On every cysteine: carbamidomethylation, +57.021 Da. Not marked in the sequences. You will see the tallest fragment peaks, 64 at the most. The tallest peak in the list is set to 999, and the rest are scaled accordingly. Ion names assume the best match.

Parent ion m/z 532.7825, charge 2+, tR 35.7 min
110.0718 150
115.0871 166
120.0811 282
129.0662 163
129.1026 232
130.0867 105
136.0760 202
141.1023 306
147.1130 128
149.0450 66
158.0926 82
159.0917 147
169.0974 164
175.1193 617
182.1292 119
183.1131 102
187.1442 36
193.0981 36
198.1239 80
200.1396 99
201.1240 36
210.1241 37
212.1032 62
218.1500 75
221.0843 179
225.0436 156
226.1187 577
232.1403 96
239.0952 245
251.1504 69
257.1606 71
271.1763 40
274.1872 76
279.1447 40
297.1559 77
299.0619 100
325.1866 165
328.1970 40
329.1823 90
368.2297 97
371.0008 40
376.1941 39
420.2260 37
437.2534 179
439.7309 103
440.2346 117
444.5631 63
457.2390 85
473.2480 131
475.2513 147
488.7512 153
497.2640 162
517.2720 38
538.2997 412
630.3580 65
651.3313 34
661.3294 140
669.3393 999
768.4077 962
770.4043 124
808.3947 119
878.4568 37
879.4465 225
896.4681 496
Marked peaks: y1+ 175.1193, y2+ 274.1872, y3+ 437.2534, y4+ 538.2997, y5+ 669.3393, y6+ 768.4077, y7+ 896.4681, y8++ 497.2640, b2+ 169.0974, b3+ 297.1559, y1-NH3+ 158.0926, y2-NH3+ 257.1606, y3-NH3+ 420.2260, y5-H2O+ 651.3313, y6-NH3++ 376.1941, y7-H2O+ 878.4568, y7-NH3+ 879.4465, y7-H2O++ 439.7309, y8-NH3++ 488.7512, b3-H2O+ 279.1447, a2+ 141.1023, int PQ-CO 198.1239, int PQ 226.1187, int PQV 325.1866, imm Y 136.0760
Peptide: APQVMTYVR
Est. probability: 0.99
Modifications: none | Chemical formula: C47H77N13O13S | Precursor mass error: +1.9 ppm | Matched intensity: 60% | Organism: Homo sapiens | Neutral mass: 1063.550 Da | Residues the ladder does not order: none

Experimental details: The sample was taken from Homo sapiens. The protein sample was treated with trypsin for digestion. Ion dissociation was performed by HCD.